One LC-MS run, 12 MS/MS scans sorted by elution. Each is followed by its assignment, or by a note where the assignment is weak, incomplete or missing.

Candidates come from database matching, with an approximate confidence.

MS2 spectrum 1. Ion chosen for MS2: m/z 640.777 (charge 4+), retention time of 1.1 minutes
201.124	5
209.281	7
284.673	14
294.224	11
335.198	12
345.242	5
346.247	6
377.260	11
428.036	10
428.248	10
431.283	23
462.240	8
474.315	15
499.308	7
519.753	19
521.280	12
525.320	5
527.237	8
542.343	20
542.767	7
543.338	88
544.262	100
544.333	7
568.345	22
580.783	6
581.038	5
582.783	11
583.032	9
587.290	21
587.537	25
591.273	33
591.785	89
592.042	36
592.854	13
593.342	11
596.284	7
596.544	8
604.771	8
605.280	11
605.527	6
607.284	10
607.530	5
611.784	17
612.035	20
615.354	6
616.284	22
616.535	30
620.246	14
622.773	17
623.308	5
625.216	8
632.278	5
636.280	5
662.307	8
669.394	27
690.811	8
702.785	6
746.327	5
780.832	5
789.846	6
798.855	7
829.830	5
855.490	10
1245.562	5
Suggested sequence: ER(+6.02)R(+6.02)EEQT(+79.97)DTS(+79.97)DGESVTHHIR(+6.02), low; or ER(+6.02)R(+6.02)EEQT(+79.97)DT(+79.97)SDGESVTHHIR(+6.02), very low
The peaks do not settle the modification site.
Taxon: Homo sapiens
Peak annotations for the first candidate: p-H3PO4 4+ 13C (616.535) | y5 (669.394) | y3 (431.283) | y4 (568.345) | p-H3PO4 4+ (616.284) | b8-H3PO4 2+ (519.753) | y4 2+ (284.673) | y9 2+ (521.280) | y5 2+ (335.198) | y2 (294.224) | y7 (855.490) | y7 2+ (428.248) | b7-H3PO4 2+ (462.240) | p-H2O 4+ (636.280)

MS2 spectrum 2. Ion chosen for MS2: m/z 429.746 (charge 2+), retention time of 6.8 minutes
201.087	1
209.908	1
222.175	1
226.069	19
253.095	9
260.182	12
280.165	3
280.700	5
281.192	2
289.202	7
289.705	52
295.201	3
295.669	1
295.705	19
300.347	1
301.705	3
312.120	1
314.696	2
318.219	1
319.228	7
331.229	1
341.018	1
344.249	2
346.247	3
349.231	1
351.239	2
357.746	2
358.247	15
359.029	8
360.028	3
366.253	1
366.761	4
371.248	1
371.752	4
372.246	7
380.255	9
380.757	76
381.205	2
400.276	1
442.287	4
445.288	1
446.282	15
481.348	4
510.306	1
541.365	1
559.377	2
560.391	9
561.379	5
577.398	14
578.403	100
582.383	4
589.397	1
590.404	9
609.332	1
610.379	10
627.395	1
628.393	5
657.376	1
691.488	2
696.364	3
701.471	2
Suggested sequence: S(+79.97)LPR(+6.02)PAK(+4.03), very high
Taxon: Homo sapiens
Peak annotations: y5 (578.403) | p-H3PO4 2+ (380.757) | y5 2+ (289.705) | int PR(+6.02) (260.182) | b6-H3PO4 (610.379) | a2 (253.095) | y3 (319.228) | y5-NH3 (561.379) | y4 (481.348) | b4-H3PO4 (442.287) | b3-H3PO4 (280.165) | y6 2+ (346.247) | y5-NH3 2+ (281.192) | y6 (691.488) | y2 (222.175)

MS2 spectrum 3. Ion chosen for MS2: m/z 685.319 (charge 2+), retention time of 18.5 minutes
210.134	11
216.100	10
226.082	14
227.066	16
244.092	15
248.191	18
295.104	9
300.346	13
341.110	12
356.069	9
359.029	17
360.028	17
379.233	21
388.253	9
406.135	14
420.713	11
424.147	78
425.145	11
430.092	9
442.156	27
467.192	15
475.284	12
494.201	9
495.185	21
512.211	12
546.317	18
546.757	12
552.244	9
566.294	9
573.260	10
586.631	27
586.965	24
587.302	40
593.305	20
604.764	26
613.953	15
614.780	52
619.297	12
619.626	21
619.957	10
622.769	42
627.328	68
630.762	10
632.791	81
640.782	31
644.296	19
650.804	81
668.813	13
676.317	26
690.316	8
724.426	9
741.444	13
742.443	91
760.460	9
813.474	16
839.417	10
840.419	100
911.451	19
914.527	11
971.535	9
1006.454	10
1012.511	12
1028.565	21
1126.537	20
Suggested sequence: QDGGTAPVASAS(+79.97)PK(+4.03), high; or QDGGTAPVAS(+79.97)ASPK(+4.03), very low
The peaks do not settle the modification site.
Taxon: Homo sapiens
Peak annotations for the first candidate: y8 (840.419) | y8-H3PO4 (742.443) | b5-NH3 (442.156) | p-H2O 2+ (676.317) | y12-H3PO4 (1028.565) | y12 (1126.537) | y9 (911.451) | y6 (644.296) | y2 (248.191) | y6-H3PO4 (546.317) | b2-NH3 (227.066) | y9-H3PO4 (813.474) | b2 (244.092) | b2-H2O (226.082) | b6-H2O (512.211) | b4-NH3 (341.110) | y10 (1012.511) | y5-H3PO4 (475.284) | y10-H3PO4 (914.527) | y8 2+ (420.713) | a2 (216.100) | y5 (573.260) | y4-H3PO4 (388.253)

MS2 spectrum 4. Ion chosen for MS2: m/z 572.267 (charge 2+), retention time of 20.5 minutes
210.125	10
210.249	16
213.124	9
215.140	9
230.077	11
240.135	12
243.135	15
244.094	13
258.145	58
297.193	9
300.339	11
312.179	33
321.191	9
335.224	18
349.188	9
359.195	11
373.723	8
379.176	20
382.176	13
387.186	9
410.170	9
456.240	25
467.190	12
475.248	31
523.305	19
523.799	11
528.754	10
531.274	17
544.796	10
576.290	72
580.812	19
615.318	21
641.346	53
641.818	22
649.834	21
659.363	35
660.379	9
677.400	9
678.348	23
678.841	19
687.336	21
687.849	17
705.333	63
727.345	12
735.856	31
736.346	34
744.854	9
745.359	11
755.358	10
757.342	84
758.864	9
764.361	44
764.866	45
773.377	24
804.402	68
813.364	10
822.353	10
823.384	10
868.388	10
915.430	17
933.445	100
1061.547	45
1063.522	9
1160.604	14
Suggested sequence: SGLEPASS(+79.97)PSK(+4.03), very low; or SGLEPAS(+79.97)SPSK(+4.03), very low
The peaks do not settle the modification site.
Peak annotations for the first candidate: y7 (757.342) | b3 (258.145) | y7-H3PO4 (659.363) | y7 2+ (379.176) | y3 (335.224) | b3-H2O (240.135) | a4 (359.195) | y8-H2O (868.388) | y10 2+ (528.754) | b4 (387.186)

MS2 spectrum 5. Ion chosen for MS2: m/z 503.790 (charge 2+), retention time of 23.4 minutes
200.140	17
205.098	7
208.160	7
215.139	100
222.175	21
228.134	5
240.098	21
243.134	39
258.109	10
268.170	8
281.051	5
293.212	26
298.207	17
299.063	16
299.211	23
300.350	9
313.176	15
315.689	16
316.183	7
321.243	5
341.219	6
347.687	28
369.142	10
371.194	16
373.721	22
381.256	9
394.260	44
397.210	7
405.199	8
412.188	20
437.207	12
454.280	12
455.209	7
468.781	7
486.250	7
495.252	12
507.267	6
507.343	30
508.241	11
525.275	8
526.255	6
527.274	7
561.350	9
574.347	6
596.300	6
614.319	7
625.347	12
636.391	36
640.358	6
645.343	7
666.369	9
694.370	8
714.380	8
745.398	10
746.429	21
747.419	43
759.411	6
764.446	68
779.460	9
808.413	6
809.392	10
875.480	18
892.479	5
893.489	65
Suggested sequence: IEQELTAAK(+4.03), very high
Taxon: Homo sapiens
Peak annotations: a2 (215.139) | y7 (764.446) | y8 (893.489) | y4 (394.260) | y7-NH3 (747.419) | b2 (243.134) | y6 (636.391) | y5 (507.343) | y3 (293.212) | y7-H2O 2+ (373.721) | y7-H2O (746.429) | int EQ-H2O (240.098) | y2 (222.175) | y8-H2O (875.480) | b3 (371.194) | int EQ (258.109)

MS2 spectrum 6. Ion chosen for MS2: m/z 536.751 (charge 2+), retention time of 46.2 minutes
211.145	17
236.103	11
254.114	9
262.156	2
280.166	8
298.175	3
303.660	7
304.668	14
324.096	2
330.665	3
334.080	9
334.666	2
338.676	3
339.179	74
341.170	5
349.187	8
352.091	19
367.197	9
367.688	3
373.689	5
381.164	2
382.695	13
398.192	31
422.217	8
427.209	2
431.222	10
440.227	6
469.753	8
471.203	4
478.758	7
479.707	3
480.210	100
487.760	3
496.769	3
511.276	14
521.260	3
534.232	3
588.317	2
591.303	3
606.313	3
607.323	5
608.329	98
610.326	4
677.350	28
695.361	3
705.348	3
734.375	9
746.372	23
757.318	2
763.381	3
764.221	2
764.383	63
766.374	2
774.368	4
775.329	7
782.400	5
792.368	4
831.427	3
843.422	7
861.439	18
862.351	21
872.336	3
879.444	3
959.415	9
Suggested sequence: LPSS(+79.97)PLGC(+57.02)R(+6.02), very high
Taxon: Homo sapiens
Peak annotations: y8 2+ (480.210) | y5 (608.329) | y6-H3PO4 2+ (339.179) | y7-H3PO4 (764.383) | y3 (398.192) | y6-H3PO4 (677.350) | y7 (862.351) | int PSS(+79.97) (352.091) | y8-H3PO4 (861.439) | b2 (211.145) | y4 (511.276) | y5 2+ (304.668) | y7-H3PO4 2+ (382.695) | y8-H3PO4 2+ (431.222) | b4-H3PO4 (367.197) | int PSS(+79.97)-H2O (334.080) | y8 (959.415) | b3-H2O (280.166) | y6 (775.329) | y2 (341.170) | y8-H2O 2+ (471.203) | y5-NH3 (591.303) | b3 (298.175) | p-H3PO4 2+ (487.760) | y6-H2O (757.318) | y3-NH3 (381.164)

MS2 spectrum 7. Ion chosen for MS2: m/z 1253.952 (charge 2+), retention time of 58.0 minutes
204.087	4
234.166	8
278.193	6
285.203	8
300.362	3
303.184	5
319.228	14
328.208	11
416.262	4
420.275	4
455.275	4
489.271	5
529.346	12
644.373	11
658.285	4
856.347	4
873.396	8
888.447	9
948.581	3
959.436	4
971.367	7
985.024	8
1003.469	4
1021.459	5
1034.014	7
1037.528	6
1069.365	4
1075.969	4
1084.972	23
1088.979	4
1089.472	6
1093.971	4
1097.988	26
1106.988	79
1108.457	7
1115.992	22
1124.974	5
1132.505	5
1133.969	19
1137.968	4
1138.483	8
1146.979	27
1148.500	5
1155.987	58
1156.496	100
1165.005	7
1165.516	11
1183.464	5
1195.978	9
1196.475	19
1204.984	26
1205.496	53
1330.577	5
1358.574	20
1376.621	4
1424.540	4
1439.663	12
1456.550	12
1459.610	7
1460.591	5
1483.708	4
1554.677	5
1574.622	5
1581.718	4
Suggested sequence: RKTS(+79.97)S(+79.97)DDES(+79.97)EEDEDDLLQR, low; or RKT(+79.97)SS(+79.97)DDES(+79.97)EEDEDDLLQR, very low; or RKT(+79.97)S(+79.97)SDDES(+79.97)EEDEDDLLQR, very low
The peaks do not settle the modification site.
Taxon: Homo sapiens
Peak annotations for the first candidate: y4 (529.346) | y5 (644.373) | y7 (888.447) | b2 (285.203) | y12-H3PO4 (1459.610) | y11-H3PO4 (1330.577) | y9 (1132.505) | y8 (1003.469) | b4-H3PO4 (455.275) | y3 (416.262)

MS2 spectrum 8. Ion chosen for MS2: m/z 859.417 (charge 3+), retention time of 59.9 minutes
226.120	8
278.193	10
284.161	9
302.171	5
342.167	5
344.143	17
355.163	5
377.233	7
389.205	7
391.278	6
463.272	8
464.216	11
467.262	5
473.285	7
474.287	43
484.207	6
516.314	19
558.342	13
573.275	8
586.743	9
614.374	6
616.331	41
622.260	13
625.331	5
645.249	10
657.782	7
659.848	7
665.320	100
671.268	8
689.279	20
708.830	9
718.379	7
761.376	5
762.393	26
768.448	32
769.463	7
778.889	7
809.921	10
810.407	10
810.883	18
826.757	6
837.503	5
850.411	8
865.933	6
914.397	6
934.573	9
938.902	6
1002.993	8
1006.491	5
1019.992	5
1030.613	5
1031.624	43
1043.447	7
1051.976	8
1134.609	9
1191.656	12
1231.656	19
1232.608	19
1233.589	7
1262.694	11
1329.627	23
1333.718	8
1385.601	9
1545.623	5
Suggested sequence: R(+6.02)T(+79.97)PTM(+15.99)PQEEAAAC(+57.02)PPHILPPEK(+4.03), high
Taxon: Homo sapiens
Peak annotations: y9 (1031.624) | y4 (474.287) | b5 (689.279) | y9 2+ (516.314) | b2 (344.143) | int PPHIL (558.342) | b10 2+ (622.260) | y10 (1191.656) | y11 (1262.694) | b9 2+ (586.743) | y8 (934.573) | b12 (1385.601) | b5-H2O (671.268) | b18 2+ (1051.976) | b10-H3PO4 2+ (573.275) | y12 (1333.718) | b18-H3PO4 2+ (1002.993) | b11 2+ (657.782) | y3 (377.233) | b8 (1043.447) | p-H3PO4 3+ (826.757) | b16 2+ (938.902) | int PQEE (484.207) | b7 (914.397) | y7 (837.503) | b13 (1545.623) | int PQE (355.163)

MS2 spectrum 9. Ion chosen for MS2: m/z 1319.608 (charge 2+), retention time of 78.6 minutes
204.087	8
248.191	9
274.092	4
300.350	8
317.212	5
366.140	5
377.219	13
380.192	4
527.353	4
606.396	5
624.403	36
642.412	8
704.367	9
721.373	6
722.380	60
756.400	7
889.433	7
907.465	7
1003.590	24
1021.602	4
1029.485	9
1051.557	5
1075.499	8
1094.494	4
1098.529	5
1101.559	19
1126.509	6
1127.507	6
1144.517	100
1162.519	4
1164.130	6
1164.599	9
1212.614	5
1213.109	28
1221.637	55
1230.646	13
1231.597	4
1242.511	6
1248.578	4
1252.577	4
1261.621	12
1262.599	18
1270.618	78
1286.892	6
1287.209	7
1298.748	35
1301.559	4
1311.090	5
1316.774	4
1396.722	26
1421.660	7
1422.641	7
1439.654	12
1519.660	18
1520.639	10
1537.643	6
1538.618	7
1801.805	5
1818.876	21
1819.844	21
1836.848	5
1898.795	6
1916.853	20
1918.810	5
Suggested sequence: DSPLGPC(+57.02)R(+6.02)GES(+79.97)PPTPPGQPPIS(+79.97)PK(+4.03), high
Taxon: Homo sapiens
Peak annotations: b11-H3PO4 (1144.517) | p-H3PO4 2+ (1270.618) | y6 (722.380) | y6-H3PO4 (624.403) | y13-H3PO4 (1298.748) | y23-H3PO4 2+ (1213.109) | y13 (1396.722) | y10-H3PO4 (1003.590) | b18-H3PO4 (1818.876) | b18 (1916.853) | y10 (1101.559) | b14-H2O (1519.660) | b14-H3PO4 (1439.654) | b14-NH3 (1520.639) | y2 (248.191) | y6-H2O (704.367) | b10 (1075.499) | b8 (889.433) | y8 (907.465) | b18-H2O (1898.795) | b14 (1537.643) | b11 (1242.511) | p-NH3 2+ (1311.090) | y3-H3PO4 (317.212) | int PPGQ (380.192) | y5-H3PO4 (527.353)

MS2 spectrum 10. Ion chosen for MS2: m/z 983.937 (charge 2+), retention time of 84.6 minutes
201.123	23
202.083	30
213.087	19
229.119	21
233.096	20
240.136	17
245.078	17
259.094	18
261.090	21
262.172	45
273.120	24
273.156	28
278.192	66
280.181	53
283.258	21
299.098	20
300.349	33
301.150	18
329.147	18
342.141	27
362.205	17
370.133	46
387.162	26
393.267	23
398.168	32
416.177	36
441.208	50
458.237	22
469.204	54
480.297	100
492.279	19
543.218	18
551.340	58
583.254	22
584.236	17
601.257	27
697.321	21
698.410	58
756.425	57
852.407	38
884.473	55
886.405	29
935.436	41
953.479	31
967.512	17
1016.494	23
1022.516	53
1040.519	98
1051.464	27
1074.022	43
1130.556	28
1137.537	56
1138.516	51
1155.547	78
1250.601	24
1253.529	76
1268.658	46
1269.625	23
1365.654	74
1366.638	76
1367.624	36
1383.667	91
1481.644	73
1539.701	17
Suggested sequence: ANSGGVDLDSS(+79.97)GEFASIEK(+4.03), very high
Taxon: Homo sapiens
Peak annotations: y4 (480.297) | y10-H3PO4 (1040.519) | y13-H3PO4 (1383.667) | y11-H3PO4 (1155.547) | y11 (1253.529) | y13 (1481.644) | y5 (551.340) | y6 (698.410) | y8 (884.473) | b6-NH3 (469.204) | y2 (280.181) | y10 (1138.516) | b5-NH3 (370.133) | y2-H2O (262.172) | y9-H3PO4 (953.479) | int NS (202.083) | b7 (601.257) | y9 (1051.464) | b5 (387.162) | b3 (273.120) | int SI (201.123) | y3 (393.267) | b7-H2O (583.254) | int DL (229.119) | b8-NH3 (697.321) | int SGGV (301.150) | int GGVD (329.147) | b7-NH3 (584.236)

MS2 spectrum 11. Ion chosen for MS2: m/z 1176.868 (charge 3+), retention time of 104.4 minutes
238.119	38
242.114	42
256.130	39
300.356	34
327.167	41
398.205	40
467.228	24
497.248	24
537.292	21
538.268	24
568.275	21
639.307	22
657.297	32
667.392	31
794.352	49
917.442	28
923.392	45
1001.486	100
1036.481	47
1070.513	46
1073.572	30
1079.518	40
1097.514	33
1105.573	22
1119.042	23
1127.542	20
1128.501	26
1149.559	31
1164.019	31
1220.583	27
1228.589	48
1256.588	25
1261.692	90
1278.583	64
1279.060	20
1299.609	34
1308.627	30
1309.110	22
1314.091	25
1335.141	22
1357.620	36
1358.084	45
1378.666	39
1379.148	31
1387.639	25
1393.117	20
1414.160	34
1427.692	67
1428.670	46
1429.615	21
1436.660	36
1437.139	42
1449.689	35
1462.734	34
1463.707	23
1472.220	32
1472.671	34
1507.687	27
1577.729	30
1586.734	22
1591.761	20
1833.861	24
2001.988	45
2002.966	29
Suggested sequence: STAPSAAASASASAAASS(+79.97)PAGGGAEALELLEHC(+57.02)GVC(+57.02)R(+6.02), high; or STAPSAAASASASAAAS(+79.97)SPAGGGAEALELLEHC(+57.02)GVC(+57.02)R(+6.02), very low
The peaks do not settle the modification site.
Taxon: Homo sapiens
Peak annotations for the first candidate: y19 2+ (1001.486) | y10 (1278.583) | y6 (794.352) | y8 (1036.481) | y7 (923.392) | y19 (2001.988) | b3-H2O (242.114) | int APSA (327.167) | y21-H3PO4 2+ (1079.518) | int PSAAA (398.205) | int APS (256.130) | int APS-H2O (238.119) | b32 2+ (1436.660) | y27 2+ (1357.620) | y12 (1462.734) | y5 (657.297) | y22 2+ (1164.019) | y9 (1149.559) | y27-H3PO4 2+ (1308.627) | y33-H2O 2+ (1577.729) | y17 2+ (917.442) | y31 2+ (1507.687) | y21 2+ (1128.501) | y26 2+ (1314.091) | b32-H3PO4 2+ (1387.639) | y17 (1833.861) | y33 2+ (1586.734) | b8-H2O (639.307) | b7-H2O (568.275) | y13 (1591.761) | y28 2+ (1393.117)

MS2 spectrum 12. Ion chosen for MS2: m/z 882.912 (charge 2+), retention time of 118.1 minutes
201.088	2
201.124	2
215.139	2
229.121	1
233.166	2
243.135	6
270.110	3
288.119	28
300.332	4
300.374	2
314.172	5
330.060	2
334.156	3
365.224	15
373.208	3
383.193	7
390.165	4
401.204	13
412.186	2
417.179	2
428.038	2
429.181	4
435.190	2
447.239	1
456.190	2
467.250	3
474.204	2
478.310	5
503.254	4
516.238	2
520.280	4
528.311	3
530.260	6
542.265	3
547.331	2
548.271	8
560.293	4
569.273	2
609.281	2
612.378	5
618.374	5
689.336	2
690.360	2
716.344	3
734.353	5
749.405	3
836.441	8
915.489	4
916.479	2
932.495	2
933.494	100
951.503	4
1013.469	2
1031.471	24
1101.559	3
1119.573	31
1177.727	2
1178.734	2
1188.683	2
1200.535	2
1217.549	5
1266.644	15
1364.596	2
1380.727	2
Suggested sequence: SAELFWPSMAS(+79.97)LPSR(+6.02), very high
Taxon: Homo sapiens
Peak annotations: y9-H3PO4 (933.494) | y10-H3PO4 (1119.573) | b3 (288.119) | y9 (1031.471) | y3 (365.224) | y11-H3PO4 (1266.644) | b4 (401.204) | y8-H3PO4 (836.441) | b5 (548.271) | b4-H2O (383.193) | int EL (243.135) | b5-H2O (530.260) | b6 (734.353) | y6-H3PO4 (618.374) | int AEL (314.172) | y10 (1217.549) | y4 (478.310) | a5 (520.280) | y10-H3PO4 2+ (560.293) | int FW (334.156) | y6 (716.344) | a4 (373.208) | y7-H3PO4 (749.405) | y9-H3PO4 2+ (467.250) | b3-H2O (270.110) | y10 2+ (609.281) | int AE (201.088) | int EL-CO (215.139) | y9 2+ (516.238) | y5-H3PO4 (547.331) | y12-H3PO4 2+ (690.360) | int LFW (447.239)

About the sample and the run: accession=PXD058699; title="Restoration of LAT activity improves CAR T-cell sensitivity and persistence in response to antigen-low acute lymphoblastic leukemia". Taxon: Homo sapiens. The study asks why CD22BBz CAR T-cells respond poorly to antigen-low leukemia, using SILAC phosphoproteomics. CD22BBz CAR Jurkat cells were co-incubated for 15 minutes with NALM6 cells expressing wild-type or low CD22. Heavy and light CAR-Jurkat cells were mixed per replicate, with label-flip in two of four replicates. The sample: strain: Jurkat (CD22BBz CAR clone) co-incubated with NALM6; material: cells; time: 15 min co-incubation; extract: phosphopeptides (TiO2 and Fe-NTA enrichment); fraction: high pH fraction 6. Enzyme used for proteolysis: trypsin. Instrument = Q Exactive HF-X; fragmentation = HCD.